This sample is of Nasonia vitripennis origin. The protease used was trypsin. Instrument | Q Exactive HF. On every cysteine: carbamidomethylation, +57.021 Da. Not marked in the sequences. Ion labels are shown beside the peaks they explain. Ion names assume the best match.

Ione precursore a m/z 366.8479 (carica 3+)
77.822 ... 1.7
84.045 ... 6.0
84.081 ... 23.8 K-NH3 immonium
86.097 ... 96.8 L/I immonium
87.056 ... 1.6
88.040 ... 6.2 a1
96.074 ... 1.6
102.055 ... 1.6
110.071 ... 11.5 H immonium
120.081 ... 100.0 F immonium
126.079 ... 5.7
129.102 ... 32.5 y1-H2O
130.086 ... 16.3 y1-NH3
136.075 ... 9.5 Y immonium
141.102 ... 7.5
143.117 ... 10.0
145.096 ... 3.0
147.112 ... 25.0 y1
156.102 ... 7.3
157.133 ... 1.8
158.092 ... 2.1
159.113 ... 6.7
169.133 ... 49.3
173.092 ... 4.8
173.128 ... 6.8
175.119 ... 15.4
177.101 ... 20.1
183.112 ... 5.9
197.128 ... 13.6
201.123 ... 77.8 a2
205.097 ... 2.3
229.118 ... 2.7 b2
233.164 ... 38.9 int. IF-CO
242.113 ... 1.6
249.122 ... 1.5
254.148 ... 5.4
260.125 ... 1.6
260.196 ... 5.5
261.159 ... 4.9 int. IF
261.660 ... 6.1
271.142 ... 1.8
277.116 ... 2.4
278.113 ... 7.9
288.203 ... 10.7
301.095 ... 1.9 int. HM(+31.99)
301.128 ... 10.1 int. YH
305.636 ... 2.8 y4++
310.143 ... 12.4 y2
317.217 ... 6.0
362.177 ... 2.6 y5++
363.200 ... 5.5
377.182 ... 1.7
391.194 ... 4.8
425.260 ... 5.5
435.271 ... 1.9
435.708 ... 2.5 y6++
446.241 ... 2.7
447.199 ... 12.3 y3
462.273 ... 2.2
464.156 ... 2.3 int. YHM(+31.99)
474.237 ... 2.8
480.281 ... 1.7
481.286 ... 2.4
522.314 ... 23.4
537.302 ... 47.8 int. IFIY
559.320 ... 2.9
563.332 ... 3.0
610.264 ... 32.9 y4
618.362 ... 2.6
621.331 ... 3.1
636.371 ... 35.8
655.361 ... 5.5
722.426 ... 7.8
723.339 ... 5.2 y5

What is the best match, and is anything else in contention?
DIFIYHM(+31.99)K
Confidence in the match: highly likely, 90%

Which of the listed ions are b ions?
b2.